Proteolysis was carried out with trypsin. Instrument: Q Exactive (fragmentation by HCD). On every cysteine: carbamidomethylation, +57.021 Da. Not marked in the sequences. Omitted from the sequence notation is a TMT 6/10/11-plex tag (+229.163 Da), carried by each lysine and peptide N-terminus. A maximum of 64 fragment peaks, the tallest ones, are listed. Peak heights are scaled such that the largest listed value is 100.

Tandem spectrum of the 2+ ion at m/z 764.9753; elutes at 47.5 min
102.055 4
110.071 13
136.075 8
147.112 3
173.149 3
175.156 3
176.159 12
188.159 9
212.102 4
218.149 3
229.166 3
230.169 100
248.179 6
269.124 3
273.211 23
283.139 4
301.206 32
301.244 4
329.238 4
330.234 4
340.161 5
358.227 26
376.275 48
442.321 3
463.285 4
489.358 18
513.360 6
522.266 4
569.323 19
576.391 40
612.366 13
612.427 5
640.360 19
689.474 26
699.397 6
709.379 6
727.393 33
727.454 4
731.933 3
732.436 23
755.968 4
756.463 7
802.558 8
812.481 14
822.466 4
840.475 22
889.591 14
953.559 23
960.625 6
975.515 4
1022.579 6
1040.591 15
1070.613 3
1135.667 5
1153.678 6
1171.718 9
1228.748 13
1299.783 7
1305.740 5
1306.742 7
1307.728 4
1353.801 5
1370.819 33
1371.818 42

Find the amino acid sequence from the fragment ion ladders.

The precursor has m/z 764.9753 and charge 2+, which gives a neutral mass of 1527.936 Da.

Starting from water plus a proton (19.018), the y series reads from the C-terminus:
y1 376.275: +357.257 = K(+229.16)
y2 489.358: +113.083 = L/I
y3 576.391: +87.033 = S
y4 689.474: +113.083 = L/I
y5 802.558: +113.084 = L/I
y6 889.591: +87.033 = S
y7 960.625: +71.034 = A
y9 1171.718: +211.093 = a gap that could be N + P
y10 1228.748: +57.030 = G
From the last y ion to the whole peptide (MH+): 300.20 = A with the terminal +229.16

In the b series, reading runs from the N-terminus and begins at a proton (1.007):
b1 301.206: +300.199 = A with the terminal +229.16
b2 358.227: +57.021 = G
b4 569.323: +211.096 = a gap that could be N + P
b5 640.360: +71.037 = A
b6 727.393: +87.033 = S
b7 840.475: +113.082 = L/I
b8 953.559: +113.084 = L/I
b9 1040.591: +87.032 = S
b10 1153.678: +113.087 = L/I
From the end of the b ladder to the whole peptide (MH+, less water): 357.25 = K(+229.16)

That gives AG{211.096}ASLLSLK; these steps do not settle the rest. Leu and Ile weigh the same, so both are written L.

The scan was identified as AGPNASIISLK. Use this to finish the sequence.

The gap of 211.096 is PN, calculated 211.096.
Whole peptide: calculated 1527.939 Da, measured 1527.936.

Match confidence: 0.99
Ion assignments: [(376.275, "y1"), (489.358, "y2"), (576.391, "y3"), (689.474, "y4"), (802.558, "y5"), (889.591, "y6"), (960.625, "y7"), (1171.718, "y9"), (1228.748, "y10"), (301.206, "b1"), (358.227, "b2"), (569.323, "b4"), (640.360, "b5"), (727.393, "b6"), (840.475, "b7"), (953.559, "b8"), (1040.591, "b9"), (1153.678, "b10"), (709.379, "b6-18"), (822.466, "b7-18"), (1022.579, "b9-18"), (1135.667, "b10-18"), (273.211, "a1"), (330.234, "a2"), (612.366, "a5"), (699.397, "a6"), (812.481, "a7"), (755.968, "precursor-18(2+)"), (756.463, "precursor-17(2+)"), (212.102, "PN internal"), (269.124, "GPN internal"), (283.139, "PNA internal"), (340.161, "GPNA internal"), (230.169, "intact tag")]